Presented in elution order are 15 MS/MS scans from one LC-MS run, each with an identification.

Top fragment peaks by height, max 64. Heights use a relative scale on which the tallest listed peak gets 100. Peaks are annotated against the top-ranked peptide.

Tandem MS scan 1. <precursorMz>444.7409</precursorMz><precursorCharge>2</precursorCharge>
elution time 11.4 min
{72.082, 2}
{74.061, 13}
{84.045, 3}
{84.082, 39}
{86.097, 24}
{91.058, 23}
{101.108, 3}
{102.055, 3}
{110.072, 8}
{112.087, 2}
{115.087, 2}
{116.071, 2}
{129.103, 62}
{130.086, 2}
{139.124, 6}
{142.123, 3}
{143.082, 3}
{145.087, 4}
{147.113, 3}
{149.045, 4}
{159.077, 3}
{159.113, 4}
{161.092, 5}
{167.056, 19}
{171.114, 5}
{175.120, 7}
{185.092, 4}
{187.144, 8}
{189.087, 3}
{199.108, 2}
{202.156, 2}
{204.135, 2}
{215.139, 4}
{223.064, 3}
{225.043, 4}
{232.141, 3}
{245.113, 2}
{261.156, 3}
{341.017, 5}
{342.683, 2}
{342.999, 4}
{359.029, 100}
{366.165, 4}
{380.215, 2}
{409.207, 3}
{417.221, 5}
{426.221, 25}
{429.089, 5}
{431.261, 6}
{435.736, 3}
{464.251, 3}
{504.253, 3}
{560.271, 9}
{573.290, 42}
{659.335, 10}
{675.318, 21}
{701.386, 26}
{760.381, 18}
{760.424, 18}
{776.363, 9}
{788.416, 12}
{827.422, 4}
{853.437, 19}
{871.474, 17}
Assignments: 147.113 = y1; 204.135 = y2; 560.271 = y6; 659.335 = y7; 760.381 = y8; 129.103 = y1-H2O; 130.086 = y1-NH3; 101.108 = a1; 202.156 = a2; 435.736 = parent-H2O^2; 72.082 = immonium V; 74.061 = immonium T; 84.082 = immonium K-NH3
Candidate: KTVDGPSGK (0.90)
Molecular formula: C37H65N11O14
Precursor mass error: -4.5 ppm
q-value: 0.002
Residues whose order the peaks leave open: D4-S7

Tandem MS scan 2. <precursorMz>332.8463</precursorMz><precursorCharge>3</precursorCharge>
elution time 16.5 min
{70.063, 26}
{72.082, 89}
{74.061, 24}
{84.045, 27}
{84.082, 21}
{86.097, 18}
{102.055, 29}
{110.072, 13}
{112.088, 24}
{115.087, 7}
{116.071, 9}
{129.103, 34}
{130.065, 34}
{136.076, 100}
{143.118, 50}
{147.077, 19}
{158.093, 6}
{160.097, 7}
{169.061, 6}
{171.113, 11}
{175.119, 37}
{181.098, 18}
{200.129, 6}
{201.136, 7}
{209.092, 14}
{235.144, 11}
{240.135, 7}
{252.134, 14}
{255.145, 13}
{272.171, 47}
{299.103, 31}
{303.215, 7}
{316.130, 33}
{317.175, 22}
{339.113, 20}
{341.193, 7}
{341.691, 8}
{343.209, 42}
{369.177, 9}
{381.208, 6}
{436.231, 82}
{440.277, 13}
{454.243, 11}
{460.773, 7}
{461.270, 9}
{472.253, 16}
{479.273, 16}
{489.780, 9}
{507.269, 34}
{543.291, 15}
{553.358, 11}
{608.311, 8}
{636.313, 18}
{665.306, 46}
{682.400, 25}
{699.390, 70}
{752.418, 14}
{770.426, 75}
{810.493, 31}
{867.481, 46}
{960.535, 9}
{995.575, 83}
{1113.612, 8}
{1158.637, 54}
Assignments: 175.119 = y1; 272.171 = y2; 343.209 = y3; 472.253 = y4; 543.291 = y5; 699.390 = y6; 770.426 = y7; 867.481 = y8; 454.243 = b4; 158.093 = y1-NH3; 255.145 = y2-NH3; 341.193 = y6-H2O^2; 752.418 = y7-H2O; 209.092 = b2-H2O; 436.231 = b4-H2O; 507.269 = b5-H2O; 636.313 = b6-H2O; 102.055 = a1; 369.177 = internal AEAP; 70.063 = immonium P; 84.045 = immonium E-H2O; 112.088 = immonium R-NH3
Candidate: EPARAEAPR (0.99)
Molecular formula: C41H69N15O14
Precursor mass error: +2.2 ppm
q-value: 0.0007
Residues whose order the peaks leave open: none

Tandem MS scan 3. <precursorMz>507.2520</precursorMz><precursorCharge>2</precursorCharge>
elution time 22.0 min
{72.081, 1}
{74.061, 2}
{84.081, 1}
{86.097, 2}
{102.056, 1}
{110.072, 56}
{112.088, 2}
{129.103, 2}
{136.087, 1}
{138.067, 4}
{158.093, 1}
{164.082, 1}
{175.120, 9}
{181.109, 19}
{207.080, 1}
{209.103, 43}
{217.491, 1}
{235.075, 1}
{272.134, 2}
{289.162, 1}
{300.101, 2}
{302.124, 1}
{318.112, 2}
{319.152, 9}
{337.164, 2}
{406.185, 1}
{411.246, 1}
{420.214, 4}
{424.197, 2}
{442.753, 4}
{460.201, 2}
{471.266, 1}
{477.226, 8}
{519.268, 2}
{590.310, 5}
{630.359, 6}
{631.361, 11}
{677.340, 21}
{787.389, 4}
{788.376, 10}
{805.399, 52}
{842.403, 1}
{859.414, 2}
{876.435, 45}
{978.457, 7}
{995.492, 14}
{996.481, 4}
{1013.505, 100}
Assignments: 175.120 = y1; 289.162 = y2; 477.226 = y4; 590.310 = y5; 677.340 = y6; 805.399 = y7; 876.435 = y8; 209.103 = b2; 337.164 = b3; 424.197 = b4; 158.093 = y1-NH3; 272.134 = y2-NH3; 460.201 = y4-NH3; 787.389 = y7-H2O; 788.376 = y7-NH3; 859.414 = y8-NH3; 319.152 = b3-H2O; 406.185 = b4-H2O; 519.268 = b5-H2O; 181.109 = a2; 86.097 = immonium L/I; 110.072 = immonium H; 112.088 = immonium R-NH3
Candidate: HAQSIGMNR (0.99)
Molecular formula: C40H68N16O13S
Precursor mass error: +2.2 ppm
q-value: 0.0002
Residues whose order the peaks leave open: G6-M7

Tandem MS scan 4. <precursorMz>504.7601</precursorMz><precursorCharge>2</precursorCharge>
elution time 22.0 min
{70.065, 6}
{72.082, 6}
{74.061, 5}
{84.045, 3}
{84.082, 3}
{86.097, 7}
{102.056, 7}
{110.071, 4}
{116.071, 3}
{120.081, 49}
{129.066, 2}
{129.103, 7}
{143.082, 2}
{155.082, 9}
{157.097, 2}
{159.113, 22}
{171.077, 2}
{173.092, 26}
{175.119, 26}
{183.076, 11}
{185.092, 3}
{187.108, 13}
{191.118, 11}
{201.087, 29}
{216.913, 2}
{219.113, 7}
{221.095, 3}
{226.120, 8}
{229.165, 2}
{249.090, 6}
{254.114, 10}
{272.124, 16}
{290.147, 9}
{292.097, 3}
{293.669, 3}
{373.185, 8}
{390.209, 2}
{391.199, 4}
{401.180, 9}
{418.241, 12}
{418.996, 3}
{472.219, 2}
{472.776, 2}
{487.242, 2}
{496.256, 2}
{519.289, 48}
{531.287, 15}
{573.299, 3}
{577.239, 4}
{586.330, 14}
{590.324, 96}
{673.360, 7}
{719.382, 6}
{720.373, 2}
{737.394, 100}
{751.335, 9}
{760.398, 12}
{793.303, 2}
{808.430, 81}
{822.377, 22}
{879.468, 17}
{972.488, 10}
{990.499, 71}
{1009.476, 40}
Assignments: 175.119 = y1; 290.147 = y2; 418.241 = y3; 519.289 = y4; 590.324 = y5; 737.394 = y6; 808.430 = y7; 879.468 = y8; 201.087 = b2; 272.124 = b3; 573.299 = y5-NH3; 720.373 = y6-NH3; 183.076 = b2-H2O; 254.114 = b3-H2O; 401.180 = b4-H2O; 472.219 = b5-H2O; 102.056 = a1; 173.092 = a2; 143.082 = internal AA; 191.118 = internal AF-CO; 219.113 = internal AF; 391.199 = internal AFAT; 74.061 = immonium T; 84.045 = immonium E-H2O; 84.082 = immonium K-NH3; 120.081 = immonium F
Candidate: EAAFATKDR (0.99)
Molecular formula: C43H69N13O15
Precursor mass error: +2.0 ppm
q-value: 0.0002
Residues whose order the peaks leave open: none

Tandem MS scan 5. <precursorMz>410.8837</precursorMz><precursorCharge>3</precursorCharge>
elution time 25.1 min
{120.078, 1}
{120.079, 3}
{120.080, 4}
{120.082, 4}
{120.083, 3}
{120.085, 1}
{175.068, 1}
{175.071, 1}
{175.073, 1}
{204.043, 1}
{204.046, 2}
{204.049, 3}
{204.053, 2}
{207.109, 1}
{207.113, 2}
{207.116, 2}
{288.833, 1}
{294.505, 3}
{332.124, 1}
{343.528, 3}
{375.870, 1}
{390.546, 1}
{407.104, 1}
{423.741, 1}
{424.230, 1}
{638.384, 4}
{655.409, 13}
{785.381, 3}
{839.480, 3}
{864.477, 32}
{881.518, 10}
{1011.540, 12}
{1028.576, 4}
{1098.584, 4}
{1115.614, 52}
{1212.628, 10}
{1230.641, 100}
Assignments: 655.409 = y5; 881.518 = y7; 294.505 = y7^3; 1028.576 = y8; 343.528 = y8^3; 1115.614 = y9; 638.384 = y5-NH3; 864.477 = y7-NH3; 1011.540 = y8-NH3; 1098.584 = y9-NH3; 332.124 = b3-H2O; 175.071 = a2; 1230.641 = parent; 120.080 = immonium F
Candidate: DSFPERRAPR (0.90)
Molecular formula: C52H83N19O16
Precursor mass error: +2.2 ppm
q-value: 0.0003
Residues whose order the peaks leave open: P4-E5, R6-R10

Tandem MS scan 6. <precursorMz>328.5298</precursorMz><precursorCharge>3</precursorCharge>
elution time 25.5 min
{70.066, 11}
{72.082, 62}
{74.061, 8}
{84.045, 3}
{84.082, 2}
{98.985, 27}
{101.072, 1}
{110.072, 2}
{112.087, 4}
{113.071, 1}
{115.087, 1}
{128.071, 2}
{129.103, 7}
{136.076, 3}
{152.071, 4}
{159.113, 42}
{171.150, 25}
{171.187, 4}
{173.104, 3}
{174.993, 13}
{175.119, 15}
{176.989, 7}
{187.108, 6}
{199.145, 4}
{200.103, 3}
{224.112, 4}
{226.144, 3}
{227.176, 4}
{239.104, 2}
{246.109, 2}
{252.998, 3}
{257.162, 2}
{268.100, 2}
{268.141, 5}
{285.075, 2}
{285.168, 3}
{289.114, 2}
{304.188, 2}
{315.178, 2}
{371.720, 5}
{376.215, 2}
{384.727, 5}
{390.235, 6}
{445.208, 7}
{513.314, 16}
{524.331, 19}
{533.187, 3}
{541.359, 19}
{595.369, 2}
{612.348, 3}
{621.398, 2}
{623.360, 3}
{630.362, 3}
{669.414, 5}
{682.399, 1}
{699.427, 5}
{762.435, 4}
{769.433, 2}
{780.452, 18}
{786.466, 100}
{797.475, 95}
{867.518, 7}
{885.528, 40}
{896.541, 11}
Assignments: 175.119 = y1; 513.314 = y5; 257.162 = y5^2; 669.414 = y6; 797.475 = y7; 896.541 = y8; 187.108 = b2; 780.452 = y7-NH3; 159.113 = a2; 285.168 = internal QR; 70.066 = immonium P; 72.082 = immonium V; 84.045 = immonium Q-NH3; 101.072 = immonium Q; 112.087 = immonium R-NH3
Candidate: SVQRPGLAR (0.95)
Molecular formula: C41H74N16O12
Precursor mass error: +0.4 ppm
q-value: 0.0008
Residues whose order the peaks leave open: P5-A8

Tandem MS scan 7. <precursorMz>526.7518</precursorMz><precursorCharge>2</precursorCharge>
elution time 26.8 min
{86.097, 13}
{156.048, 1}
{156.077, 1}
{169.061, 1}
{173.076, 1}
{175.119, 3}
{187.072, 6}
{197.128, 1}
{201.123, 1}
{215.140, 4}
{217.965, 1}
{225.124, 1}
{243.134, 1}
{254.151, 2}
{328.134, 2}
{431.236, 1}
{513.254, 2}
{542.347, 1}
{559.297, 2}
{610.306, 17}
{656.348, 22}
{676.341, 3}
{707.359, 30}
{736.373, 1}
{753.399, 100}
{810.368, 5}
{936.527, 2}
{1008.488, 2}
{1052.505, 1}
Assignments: 175.119 = y1; 513.254 = y5; 610.306 = y6; 707.359 = y7; 810.368 = y8; 243.134 = b2; 225.124 = b2-H2O; 328.134 = b3-H2O; 215.140 = a2; 86.097 = immonium L/I
Candidate: ELCPPGGSHR (0.99)
Molecular formula: C43H69N15O14S
Precursor mass error: +2.0 ppm
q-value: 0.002
Residues whose order the peaks leave open: E1-L2, G6-H9

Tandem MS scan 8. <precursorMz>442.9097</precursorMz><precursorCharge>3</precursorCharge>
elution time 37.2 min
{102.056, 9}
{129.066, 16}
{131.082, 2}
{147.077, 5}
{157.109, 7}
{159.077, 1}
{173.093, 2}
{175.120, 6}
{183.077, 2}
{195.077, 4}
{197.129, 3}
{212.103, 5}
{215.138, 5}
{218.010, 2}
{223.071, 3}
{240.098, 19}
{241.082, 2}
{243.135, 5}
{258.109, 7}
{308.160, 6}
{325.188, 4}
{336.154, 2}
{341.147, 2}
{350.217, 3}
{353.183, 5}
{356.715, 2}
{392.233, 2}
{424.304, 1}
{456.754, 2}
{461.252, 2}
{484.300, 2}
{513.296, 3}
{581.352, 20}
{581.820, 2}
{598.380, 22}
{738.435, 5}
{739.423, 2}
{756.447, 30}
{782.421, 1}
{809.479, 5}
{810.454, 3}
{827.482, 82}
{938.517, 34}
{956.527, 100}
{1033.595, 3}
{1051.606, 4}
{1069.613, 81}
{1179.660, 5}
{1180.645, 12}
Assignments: 175.120 = y1; 598.380 = y5; 350.217 = y6^2; 756.447 = y7; 827.482 = y8; 956.527 = y9; 1069.613 = y10; 258.109 = b2; 157.109 = y1-H2O; 484.300 = y4-NH3; 581.352 = y5-NH3; 738.435 = y7-H2O; 739.423 = y7-NH3; 809.479 = y8-H2O; 810.454 = y8-NH3; 938.517 = y9-H2O; 1051.606 = y10-H2O; 1179.660 = y11-H2O; 1180.645 = y11-NH3; 240.098 = b2-H2O; 241.082 = b2-NH3; 353.183 = b3-H2O; 102.056 = a1; 129.066 = internal AG; 131.082 = internal GT-CO; 159.077 = internal GT; 215.138 = internal IE-CO; 243.135 = internal IE
Candidate: EQIEAGTPGRLR (0.99)
Molecular formula: C55H95N19O19
Precursor mass error: +1.6 ppm
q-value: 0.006
Residues whose order the peaks leave open: E1-Q2, P8-L11

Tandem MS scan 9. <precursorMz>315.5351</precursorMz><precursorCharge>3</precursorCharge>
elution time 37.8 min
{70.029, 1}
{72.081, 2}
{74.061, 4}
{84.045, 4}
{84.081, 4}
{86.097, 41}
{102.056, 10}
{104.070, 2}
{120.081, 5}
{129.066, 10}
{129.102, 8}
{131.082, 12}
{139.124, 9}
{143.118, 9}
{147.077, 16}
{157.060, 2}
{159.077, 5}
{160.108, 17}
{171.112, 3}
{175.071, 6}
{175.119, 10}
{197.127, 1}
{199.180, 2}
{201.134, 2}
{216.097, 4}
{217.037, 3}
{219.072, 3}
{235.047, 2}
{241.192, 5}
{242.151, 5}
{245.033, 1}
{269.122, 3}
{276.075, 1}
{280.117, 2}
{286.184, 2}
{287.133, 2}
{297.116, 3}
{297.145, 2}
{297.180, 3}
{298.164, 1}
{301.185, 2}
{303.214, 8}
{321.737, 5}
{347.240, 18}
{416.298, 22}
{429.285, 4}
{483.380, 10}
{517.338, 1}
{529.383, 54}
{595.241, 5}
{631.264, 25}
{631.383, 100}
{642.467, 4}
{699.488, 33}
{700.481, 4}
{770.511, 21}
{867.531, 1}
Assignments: 175.119 = y1; 303.214 = y2; 416.298 = y3; 529.383 = y4; 642.467 = y5; 321.737 = y5^2; 699.488 = y6; 159.077 = b2; 131.082 = a2; 74.061 = immonium T; 84.081 = immonium K-NH3; 86.097 = immonium L/I
Candidate: GTSGLILKR (0.99)
Molecular formula: C41H77N13O12
Precursor mass error: +2.1 ppm
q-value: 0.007
Residues whose order the peaks leave open: G1-T2

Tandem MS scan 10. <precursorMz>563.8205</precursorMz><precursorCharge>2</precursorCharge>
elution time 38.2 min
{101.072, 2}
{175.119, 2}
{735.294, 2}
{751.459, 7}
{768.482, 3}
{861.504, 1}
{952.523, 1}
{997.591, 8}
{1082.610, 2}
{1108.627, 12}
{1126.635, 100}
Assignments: 175.119 = y1; 768.482 = y7; 997.591 = y9; 952.523 = b9; 751.459 = y7-NH3; 1126.635 = parent; 101.072 = immonium Q
Candidate: ETQPGRLLGR (0.90)
Molecular formula: C47H83N17O15
Precursor mass error: +0.9 ppm
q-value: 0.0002
Residues whose order the peaks leave open: T2-Q3, P4-G9

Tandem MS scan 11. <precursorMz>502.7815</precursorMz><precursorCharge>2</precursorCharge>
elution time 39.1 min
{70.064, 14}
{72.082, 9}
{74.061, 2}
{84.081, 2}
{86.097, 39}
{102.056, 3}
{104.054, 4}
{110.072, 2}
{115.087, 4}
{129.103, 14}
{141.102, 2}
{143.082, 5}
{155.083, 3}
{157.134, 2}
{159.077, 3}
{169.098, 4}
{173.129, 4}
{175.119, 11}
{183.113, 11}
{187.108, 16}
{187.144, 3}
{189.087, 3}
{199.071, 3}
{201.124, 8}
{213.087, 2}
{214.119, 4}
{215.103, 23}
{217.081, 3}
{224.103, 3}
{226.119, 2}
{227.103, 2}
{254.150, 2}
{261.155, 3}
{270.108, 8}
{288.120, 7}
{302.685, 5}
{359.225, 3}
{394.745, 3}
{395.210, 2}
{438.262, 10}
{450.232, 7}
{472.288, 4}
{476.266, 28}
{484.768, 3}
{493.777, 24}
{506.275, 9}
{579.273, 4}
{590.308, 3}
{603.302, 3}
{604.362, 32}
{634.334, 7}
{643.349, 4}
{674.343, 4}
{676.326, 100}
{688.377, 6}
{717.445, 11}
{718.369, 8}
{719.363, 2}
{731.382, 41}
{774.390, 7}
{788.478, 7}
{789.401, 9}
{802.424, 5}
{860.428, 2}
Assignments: 175.119 = y1; 476.266 = y4; 604.362 = y5; 302.685 = y5^2; 717.445 = y6; 359.225 = y6^2; 788.478 = y7; 394.745 = y7^2; 438.262 = y8^2; 217.081 = b2; 288.120 = b3; 199.071 = b2-H2O; 270.108 = b3-H2O; 102.056 = a1; 189.087 = a2; 493.777 = parent-H2O^2; 84.081 = immonium K-NH3; 86.097 = immonium L/I; 104.054 = immonium M
Candidate: ESAIKGMIR (0.99)
Molecular formula: C42H77N13O13S
Precursor mass error: -0.0 ppm
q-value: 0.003
Residues whose order the peaks leave open: G6-I8

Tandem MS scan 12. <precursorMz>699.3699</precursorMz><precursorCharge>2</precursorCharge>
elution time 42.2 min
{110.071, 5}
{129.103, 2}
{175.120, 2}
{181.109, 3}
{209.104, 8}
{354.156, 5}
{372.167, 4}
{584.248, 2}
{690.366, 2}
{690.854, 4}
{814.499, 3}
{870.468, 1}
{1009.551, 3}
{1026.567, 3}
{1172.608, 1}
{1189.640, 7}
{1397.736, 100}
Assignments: 175.120 = y1; 814.499 = y6; 1026.567 = y8; 1189.640 = y9; 209.104 = b2; 372.167 = b3; 584.248 = b5; 1009.551 = y8-NH3; 1172.608 = y9-NH3; 354.156 = b3-H2O; 181.109 = a2; 690.366 = parent-H2O^2; 690.854 = parent-NH3^2; 1397.736 = parent; 110.071 = immonium H
Candidate: HAYPDELIRQR (0.90)
Molecular formula: C61H96N20O18
Precursor mass error: +2.9 ppm
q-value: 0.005
Residues whose order the peaks leave open: H1-A2, P4-D5, E6-Q10

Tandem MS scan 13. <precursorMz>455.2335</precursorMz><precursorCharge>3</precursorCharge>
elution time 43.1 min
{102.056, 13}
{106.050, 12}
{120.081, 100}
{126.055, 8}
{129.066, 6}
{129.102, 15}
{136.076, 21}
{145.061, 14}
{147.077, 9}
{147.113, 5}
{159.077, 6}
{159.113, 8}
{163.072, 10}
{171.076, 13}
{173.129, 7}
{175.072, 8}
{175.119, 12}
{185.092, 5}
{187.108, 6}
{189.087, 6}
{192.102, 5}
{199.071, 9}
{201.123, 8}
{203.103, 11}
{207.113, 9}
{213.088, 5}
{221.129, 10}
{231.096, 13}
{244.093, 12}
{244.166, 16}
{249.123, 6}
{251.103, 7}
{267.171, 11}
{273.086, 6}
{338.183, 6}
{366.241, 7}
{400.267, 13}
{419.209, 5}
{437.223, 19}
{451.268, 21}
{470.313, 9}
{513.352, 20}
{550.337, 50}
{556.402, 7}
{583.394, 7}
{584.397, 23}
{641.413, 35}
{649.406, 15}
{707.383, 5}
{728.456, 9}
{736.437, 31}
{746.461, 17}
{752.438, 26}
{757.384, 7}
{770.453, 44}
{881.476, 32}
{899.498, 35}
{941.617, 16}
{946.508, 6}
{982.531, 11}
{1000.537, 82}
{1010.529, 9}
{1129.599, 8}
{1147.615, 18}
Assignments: 147.113 = y1; 244.166 = y2; 400.267 = y3; 513.352 = y4; 641.413 = y5; 770.453 = y6; 899.498 = y7; 1000.537 = y8; 1147.615 = y9; 129.102 = y1-H2O; 752.438 = y6-H2O; 881.476 = y7-H2O; 982.531 = y8-H2O; 1129.599 = y9-H2O; 199.071 = b2-H2O; 102.056 = a1; 189.087 = a2; 203.103 = internal TE-CO; 213.088 = internal TE-H2O; 221.129 = internal FT-CO; 231.096 = internal TE; 249.123 = internal FT; 120.081 = immonium F
Candidate: ESFTEEQLRPK (0.99)
Molecular formula: C59H94N16O21
Precursor mass error: +0.5 ppm
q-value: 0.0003
Residues whose order the peaks leave open: E1-S2

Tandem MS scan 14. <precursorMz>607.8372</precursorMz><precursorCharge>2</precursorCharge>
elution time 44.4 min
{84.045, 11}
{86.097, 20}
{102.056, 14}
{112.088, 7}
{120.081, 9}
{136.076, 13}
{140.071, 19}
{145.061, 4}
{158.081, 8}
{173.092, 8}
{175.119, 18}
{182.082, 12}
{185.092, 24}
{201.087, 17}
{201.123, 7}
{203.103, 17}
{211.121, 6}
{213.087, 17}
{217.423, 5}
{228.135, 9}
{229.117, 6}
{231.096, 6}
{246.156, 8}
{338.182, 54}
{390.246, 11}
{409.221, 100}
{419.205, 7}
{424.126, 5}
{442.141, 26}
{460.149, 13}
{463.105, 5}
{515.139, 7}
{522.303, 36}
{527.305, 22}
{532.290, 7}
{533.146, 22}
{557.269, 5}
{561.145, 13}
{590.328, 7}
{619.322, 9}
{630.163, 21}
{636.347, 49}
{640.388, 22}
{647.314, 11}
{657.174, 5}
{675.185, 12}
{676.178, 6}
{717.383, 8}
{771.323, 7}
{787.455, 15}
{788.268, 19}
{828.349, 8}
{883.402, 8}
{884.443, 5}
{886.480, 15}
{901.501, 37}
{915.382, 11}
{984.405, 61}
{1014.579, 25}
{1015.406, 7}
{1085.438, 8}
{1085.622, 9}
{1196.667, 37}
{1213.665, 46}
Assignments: 175.119 = y1; 390.246 = y3; 527.305 = y4; 640.388 = y5; 787.455 = y6; 901.501 = y7; 1014.579 = y8; 1085.622 = y9; 201.087 = b2; 557.269 = b5-H2O; 102.056 = a1; 173.092 = a2; 338.182 = internal LHS; 84.045 = immonium E-H2O; 86.097 = immonium L/I; 112.088 = immonium R-NH3; 120.081 = immonium F
Candidate: EALNFLHSKR (0.99)
Molecular formula: C54H87N17O15
Precursor mass error: +2.5 ppm
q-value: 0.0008
Residues whose order the peaks leave open: S8-K9

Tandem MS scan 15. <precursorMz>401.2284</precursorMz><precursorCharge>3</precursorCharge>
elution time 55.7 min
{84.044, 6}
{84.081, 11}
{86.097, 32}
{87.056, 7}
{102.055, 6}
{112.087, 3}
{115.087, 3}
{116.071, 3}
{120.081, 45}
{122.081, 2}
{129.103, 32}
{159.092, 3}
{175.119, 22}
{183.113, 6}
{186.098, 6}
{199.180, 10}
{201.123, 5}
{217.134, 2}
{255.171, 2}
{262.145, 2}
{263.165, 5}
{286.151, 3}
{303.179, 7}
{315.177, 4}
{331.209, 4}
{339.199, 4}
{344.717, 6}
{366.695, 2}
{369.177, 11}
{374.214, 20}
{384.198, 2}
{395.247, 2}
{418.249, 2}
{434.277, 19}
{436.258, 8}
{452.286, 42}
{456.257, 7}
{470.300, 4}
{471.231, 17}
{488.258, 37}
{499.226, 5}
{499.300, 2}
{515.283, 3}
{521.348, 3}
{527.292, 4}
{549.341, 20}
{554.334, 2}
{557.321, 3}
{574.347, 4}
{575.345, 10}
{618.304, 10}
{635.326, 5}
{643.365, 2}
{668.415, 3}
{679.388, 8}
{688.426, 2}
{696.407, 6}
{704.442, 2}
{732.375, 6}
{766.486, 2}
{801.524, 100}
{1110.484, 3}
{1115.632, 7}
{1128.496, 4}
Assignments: 175.119 = y1; 303.179 = y2; 374.214 = y3; 488.258 = y4; 635.326 = y5; 732.375 = y6; 366.695 = y6^2; 470.300 = b4; 286.151 = y2-NH3; 471.231 = y4-NH3; 618.304 = y5-NH3; 339.199 = b3-H2O; 452.286 = b4-H2O; 549.341 = b5-H2O; 696.407 = b6-H2O; 102.055 = a1; 201.123 = a2; 84.044 = immonium E-H2O; 84.081 = immonium K-NH3; 86.097 = immonium L/I; 87.056 = immonium N; 112.087 = immonium R-NH3; 120.081 = immonium F
Candidate: EVKLPFNAQR (0.99)
Molecular formula: C54H88N16O15
Precursor mass error: +1.5 ppm
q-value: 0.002
Residues whose order the peaks leave open: E1-L4

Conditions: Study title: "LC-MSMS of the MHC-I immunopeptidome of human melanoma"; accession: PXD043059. This one is from Homo sapiens. Recorded for this sample: extract: MHC class I immunoprecipitated peptides. Was there a digestion step? No, the peptides were measured without protease treatment. Instrument for these spectra: orbitrap.